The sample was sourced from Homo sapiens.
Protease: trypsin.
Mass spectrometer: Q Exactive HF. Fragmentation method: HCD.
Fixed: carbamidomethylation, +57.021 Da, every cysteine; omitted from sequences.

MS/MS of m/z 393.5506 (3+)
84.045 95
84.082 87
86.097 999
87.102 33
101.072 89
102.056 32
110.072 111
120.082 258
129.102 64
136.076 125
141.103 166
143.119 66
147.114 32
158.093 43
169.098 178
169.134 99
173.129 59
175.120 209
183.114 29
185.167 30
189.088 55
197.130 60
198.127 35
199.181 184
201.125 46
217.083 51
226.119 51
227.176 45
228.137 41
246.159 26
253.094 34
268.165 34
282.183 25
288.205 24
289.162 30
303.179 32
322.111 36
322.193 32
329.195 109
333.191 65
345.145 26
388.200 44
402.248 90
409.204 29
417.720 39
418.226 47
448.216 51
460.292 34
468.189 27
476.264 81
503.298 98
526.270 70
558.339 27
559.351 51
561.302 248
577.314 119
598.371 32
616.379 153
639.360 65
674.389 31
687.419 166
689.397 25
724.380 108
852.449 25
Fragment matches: none made
Top hit: none found
Measured neutral mass: 1177.630 Da